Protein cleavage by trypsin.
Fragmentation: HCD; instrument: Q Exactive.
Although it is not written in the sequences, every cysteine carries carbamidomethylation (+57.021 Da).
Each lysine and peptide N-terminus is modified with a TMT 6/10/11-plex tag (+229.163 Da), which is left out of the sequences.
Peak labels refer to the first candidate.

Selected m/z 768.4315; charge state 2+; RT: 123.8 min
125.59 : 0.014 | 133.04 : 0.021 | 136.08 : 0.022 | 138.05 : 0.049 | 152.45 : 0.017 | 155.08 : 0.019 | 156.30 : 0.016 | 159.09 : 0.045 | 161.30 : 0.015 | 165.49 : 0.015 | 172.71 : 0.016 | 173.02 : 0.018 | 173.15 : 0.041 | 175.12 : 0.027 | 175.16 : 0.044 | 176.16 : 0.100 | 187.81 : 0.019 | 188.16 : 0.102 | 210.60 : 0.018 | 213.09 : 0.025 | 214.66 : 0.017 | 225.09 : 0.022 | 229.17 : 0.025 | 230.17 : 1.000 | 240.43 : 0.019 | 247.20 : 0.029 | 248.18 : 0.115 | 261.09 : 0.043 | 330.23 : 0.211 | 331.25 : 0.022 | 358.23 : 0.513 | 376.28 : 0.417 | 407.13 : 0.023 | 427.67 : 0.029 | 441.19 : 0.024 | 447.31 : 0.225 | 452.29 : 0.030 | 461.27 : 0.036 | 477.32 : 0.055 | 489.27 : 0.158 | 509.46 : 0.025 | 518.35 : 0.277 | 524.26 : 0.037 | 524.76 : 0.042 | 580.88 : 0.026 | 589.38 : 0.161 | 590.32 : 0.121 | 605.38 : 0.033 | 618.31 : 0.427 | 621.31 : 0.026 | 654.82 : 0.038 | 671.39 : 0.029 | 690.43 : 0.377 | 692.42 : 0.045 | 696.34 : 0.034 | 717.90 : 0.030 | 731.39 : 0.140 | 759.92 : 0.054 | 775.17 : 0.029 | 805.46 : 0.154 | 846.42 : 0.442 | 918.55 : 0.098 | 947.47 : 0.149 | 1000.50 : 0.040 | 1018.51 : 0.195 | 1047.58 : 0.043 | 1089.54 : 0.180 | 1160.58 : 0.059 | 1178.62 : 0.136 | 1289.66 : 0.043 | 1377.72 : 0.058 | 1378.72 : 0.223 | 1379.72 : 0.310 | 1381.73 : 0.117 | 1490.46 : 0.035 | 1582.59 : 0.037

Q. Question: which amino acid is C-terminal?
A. Lysine (K).

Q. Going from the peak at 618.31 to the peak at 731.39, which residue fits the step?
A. It works out to 113.08, which fits leucine or isoleucine (L/I) (residue mass 113.08).

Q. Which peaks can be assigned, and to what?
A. 230.17 = cleaved tag; 261.09 = int ME; 330.23 = a1+; 358.23 = b1+; 376.28 = y1+; 447.31 = y2+; 461.27 = a2+; 489.27 = b2+; 518.35 = y3+; 589.38 = y4+; 590.32 = a3+; 618.31 = b3+; 690.43 = y5+; 731.39 = b4+; 759.92 = parent-NH3++; 805.46 = y6+; 846.42 = b5+; 918.55 = y7+; 947.47 = b6+; 1000.50 = b7-H2O+; 1018.51 = b7+; 1047.58 = y8+; 1089.54 = b8+; 1160.58 = b9+; 1178.62 = y9+

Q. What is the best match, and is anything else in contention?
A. QMELDTAAAK, probability 99%